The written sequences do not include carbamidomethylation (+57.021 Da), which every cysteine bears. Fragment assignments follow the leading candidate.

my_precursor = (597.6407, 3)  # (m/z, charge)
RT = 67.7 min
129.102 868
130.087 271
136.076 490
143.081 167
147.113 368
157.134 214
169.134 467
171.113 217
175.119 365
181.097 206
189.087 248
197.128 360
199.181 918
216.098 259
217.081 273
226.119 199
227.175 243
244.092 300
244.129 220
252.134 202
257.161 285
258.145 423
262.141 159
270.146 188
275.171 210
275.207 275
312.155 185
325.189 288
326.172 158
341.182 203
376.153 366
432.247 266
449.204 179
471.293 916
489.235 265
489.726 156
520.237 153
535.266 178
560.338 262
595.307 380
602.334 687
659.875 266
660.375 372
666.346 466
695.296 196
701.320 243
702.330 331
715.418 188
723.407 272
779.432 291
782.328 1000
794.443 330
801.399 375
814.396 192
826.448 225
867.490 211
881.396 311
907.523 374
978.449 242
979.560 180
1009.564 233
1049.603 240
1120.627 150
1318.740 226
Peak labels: y1-H2O at 129.102 | y1-NH3 at 130.087 | y1 at 147.113 | a2 at 189.087 | b2 at 217.081 | y2-H2O at 257.161 | y2-NH3 at 258.145 | y2 at 275.171 | b3-H2O at 312.155 | internal-PVQ at 325.189 | internal-EVM(ox) at 376.153 | y4 at 471.293 | y5 at 602.334 | b6 at 702.330 | y6 at 715.418 | b7 at 801.399 | b14-NH3++ at 814.396 | y7-NH3 at 826.448
Assignment: DTIKDEVM(ox)QIMPVQK 99%
Modifications: oxidation on M8
Chemical formula: C76H131N19O26S2
Calculated monoisotopic mass: 1789.8954 Da
Precursor error: +2.7 ppm
Explained intensity: 34%
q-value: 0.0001
Stretches of unproven order: D1-T2, I3-E6, M8-Q9, P12-V13

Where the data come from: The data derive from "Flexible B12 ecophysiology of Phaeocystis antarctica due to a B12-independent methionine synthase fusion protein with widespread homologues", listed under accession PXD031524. Source species: Phaeocystis antarctica. enzyme=trypsin. The mass spectrometer used for acquisition was Q Exactive.